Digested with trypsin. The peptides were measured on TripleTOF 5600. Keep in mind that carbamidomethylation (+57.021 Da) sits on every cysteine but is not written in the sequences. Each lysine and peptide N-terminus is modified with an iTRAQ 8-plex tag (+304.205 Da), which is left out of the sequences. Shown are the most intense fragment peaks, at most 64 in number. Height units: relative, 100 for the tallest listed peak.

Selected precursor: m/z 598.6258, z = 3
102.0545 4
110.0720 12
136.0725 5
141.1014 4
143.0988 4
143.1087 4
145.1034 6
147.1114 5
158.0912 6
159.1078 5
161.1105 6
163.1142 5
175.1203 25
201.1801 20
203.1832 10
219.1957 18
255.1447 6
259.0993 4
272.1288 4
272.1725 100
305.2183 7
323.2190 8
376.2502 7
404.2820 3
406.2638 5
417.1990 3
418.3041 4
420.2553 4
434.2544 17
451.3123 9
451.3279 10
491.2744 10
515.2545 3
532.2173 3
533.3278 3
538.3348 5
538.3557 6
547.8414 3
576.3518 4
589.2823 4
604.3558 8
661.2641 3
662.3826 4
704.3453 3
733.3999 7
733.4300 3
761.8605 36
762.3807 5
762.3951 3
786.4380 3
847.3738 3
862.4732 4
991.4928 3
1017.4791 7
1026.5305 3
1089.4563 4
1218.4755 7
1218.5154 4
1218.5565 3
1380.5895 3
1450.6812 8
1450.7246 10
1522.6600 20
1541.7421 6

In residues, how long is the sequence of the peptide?
Residue count: 12.

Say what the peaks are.
y1 = 175.12 | y2 = 272.17 | b1 = 434.25 | b2 = 491.27 | b3 = 604.36 | b4 = 733.40 | b6 = 991.49 | b9++ = 704.35 | b10++ = 761.86 | y1-NH3 = 158.09 | y2-NH3 = 255.14 | a1 = 406.26 | internal MERD = 532.22 | immonium E = 102.05

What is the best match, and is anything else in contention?
EGLEEEMERDPR (99%)

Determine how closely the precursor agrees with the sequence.
The computed m/z is 598.6262; the error is therefore -0.7 ppm.

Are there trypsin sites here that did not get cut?
1; cleavage was missed after R9.